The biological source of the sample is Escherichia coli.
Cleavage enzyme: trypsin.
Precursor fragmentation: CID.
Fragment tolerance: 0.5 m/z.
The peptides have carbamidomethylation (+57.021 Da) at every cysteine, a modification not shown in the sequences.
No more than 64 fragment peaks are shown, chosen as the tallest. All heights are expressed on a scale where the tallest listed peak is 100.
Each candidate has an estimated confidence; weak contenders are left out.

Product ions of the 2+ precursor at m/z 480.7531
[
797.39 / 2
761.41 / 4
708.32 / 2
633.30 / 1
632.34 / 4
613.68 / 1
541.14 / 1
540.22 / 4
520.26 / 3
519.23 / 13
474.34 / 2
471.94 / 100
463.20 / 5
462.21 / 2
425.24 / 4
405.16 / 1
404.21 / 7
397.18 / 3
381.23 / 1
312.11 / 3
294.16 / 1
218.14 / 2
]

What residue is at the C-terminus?
K (lysine).

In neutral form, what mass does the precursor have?
Computed: 959.492 Da. Method: (m/z − 1.00728) × 2.

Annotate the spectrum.
218.14 [y(2)] | 312.11 [b(3)-NH3] | 404.21 [y(4)] | 405.16 [y(4) isotope] | 425.24 [b(4)-NH3] | 471.94 [prec-H2O++] | 519.23 [y(5)] | 520.26 [y(5) isotope] | 540.22 [b(5)-NH3] | 541.14 [b(5)-NH3 isotope] | 632.34 [y(6)] | 633.30 [y(6) isotope] | 761.41 [y(7)] | 797.39 [b(8)-NH3]

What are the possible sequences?
QAELDSVAK, 0.99

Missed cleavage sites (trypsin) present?
Missed cleavages: none.